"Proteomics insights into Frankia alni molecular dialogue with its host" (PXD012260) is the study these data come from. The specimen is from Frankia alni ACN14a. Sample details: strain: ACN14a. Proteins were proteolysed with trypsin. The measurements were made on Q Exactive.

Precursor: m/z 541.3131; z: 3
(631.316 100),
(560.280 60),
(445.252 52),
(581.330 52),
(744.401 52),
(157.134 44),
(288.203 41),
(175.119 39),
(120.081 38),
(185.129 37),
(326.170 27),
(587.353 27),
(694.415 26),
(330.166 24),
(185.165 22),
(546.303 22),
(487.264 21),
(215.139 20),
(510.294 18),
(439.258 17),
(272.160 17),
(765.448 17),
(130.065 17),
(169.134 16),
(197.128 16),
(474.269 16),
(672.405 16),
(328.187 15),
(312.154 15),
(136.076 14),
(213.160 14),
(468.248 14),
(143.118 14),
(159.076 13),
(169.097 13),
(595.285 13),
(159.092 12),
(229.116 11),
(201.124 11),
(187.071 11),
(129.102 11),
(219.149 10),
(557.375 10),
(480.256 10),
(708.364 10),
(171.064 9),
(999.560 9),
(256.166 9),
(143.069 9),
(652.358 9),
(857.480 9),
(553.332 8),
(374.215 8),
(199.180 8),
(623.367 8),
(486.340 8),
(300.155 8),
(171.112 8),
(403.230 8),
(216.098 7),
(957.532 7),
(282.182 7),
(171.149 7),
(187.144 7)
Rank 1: LAPVEIAAIIADAQAR 99%
Modified residues: none | Chemical formula: C72H124N20O22 | Matched intensity: 48% | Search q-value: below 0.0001 | Protein match: Long-chain-fatty-acid CoA ligase (FRAAL3087, Q0RL74) | Location: 88-103 | Neutral mass: 1620.917 Da | Order not shown by the fragments: L1-A2, V4-E5, Q14-A15
Annotation:
a2 157.134
y1 175.119
b2 185.129
int(IAA) 256.166
b3 282.182
int(IAD) 300.155
int(PVE) 326.170
y3 374.215
int(PVEI) 439.258
y4 445.252
b5 510.294
y5 560.280
int(PVEIAA) 581.330
y6 631.316
b7 694.415
y7 744.401
b8 765.448
y8 857.480
y10 999.560
Apparently also in the isolation window: SALLPAIADVDAVIVR (3+), giving b2 159.076, b3 272.160, y4 486.340, b6 553.332, y5 557.375, y6 672.405, y9 957.532